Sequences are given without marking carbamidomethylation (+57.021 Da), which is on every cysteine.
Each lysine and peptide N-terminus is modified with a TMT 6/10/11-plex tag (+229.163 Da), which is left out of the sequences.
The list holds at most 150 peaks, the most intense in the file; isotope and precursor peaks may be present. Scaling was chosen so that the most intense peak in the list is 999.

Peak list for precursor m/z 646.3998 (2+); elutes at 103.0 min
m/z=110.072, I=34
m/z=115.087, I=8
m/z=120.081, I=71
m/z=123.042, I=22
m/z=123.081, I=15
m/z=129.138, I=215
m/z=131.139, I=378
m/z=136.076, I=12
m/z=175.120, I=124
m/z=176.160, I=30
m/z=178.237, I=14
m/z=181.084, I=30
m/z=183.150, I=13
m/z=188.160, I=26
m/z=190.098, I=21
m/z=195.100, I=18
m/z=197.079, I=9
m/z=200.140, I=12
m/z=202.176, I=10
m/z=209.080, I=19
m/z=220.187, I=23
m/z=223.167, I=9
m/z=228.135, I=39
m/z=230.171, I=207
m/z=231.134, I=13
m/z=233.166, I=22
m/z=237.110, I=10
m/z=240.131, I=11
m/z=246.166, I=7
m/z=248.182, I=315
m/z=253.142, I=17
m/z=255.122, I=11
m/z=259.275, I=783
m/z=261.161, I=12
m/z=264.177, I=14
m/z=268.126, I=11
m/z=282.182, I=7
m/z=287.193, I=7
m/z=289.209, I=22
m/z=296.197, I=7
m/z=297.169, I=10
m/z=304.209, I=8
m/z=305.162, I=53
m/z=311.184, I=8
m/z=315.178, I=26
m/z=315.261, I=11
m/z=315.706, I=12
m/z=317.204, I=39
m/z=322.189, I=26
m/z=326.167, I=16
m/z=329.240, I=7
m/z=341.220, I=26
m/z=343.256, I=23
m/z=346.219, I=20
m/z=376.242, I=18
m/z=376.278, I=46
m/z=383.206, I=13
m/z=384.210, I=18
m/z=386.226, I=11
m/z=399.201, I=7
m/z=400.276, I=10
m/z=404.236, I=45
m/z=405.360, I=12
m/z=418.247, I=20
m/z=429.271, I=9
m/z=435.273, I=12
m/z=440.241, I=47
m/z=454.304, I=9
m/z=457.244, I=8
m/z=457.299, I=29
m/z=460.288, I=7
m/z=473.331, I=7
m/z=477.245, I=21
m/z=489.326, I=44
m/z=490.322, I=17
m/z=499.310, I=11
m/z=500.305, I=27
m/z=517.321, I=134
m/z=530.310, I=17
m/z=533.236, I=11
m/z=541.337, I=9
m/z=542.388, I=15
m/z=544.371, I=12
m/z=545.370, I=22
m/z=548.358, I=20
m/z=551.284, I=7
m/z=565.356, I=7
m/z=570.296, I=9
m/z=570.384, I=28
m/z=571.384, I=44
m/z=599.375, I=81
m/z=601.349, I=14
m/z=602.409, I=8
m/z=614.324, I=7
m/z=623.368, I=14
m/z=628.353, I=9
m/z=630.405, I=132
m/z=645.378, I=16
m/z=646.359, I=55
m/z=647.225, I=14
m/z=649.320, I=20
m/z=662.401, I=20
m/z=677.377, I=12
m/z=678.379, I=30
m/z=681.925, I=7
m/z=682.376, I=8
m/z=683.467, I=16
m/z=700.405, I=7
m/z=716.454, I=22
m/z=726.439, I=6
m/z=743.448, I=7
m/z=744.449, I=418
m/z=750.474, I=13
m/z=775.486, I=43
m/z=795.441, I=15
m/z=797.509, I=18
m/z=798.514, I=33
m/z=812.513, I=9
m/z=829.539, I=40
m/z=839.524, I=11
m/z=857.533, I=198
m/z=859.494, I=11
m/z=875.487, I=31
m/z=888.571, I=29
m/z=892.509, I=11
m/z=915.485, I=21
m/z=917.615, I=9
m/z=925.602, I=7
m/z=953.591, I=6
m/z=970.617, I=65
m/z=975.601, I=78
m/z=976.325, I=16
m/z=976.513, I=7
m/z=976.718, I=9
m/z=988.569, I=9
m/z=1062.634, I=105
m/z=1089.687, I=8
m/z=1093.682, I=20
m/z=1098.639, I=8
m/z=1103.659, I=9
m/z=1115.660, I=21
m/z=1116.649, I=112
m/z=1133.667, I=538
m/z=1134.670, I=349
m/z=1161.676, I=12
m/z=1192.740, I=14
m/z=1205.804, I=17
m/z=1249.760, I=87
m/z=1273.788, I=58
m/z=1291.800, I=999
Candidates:
1. SSILNLLFR (confidence 99%)
Mods: only the fixed ones | Monoisotopic mass: 1290.7863 Da | Intensity explained: 46% | Bonds covered: 8 of 8 | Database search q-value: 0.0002 | Source protein: Probable multidrug resistance ABC transporter ATP-binding/permease protein YheH (yheH, O07549) | Position in protein: 470-478 | Organism: Bacillus subtilis | Order not shown by the fragments: none
Peak identities: immonium F at 120.081 | reporter ion at 129.138 | reporter ion at 131.139 | y1 at 175.120 | cleaved tag at 230.171 | a1 at 289.209 | y2-NH3 at 305.162 | b1 at 317.204 | y2 at 322.189 | int ILN at 341.220 | a2 at 376.242 | b2-H2O at 386.226 | b2 at 404.236 | y3-NH3 at 418.247 | y3 at 435.273 | int ILNL at 454.304 | a3 at 489.326 | b3-H2O at 499.310 | b3 at 517.321 | y4 at 548.358 | a4 at 602.409 | b4 at 630.405 | y5 at 662.401 | a5 at 716.454 | b5-H2O at 726.439 | b5 at 744.449 | y6 at 775.486 | a6 at 829.539 | b6-H2O at 839.524 | b6 at 857.533 | y7 at 888.571 | b7-NH3 at 953.591 | b7 at 970.617 | y8 at 975.601 | prec at 1291.800
Further peaks fit a co-eluting peptide: GLGIINVM[+15.9949]TLFGAGAVR (3+), giving b2 at 400.276 | b3 at 457.299 | y6 at 530.310 | b4 at 570.384 | y7 at 677.377 | b5 at 683.467 | b6 at 797.509

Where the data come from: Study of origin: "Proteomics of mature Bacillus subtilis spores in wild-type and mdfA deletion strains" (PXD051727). The sample was prepared from Bacillus subtilis PY79. Sample details: strain: PY79; material: mature spores; extract: high pH reversed-phase peptide fraction; fraction: 8. Protease for the digest: trypsin. Data were collected on Orbitrap Fusion.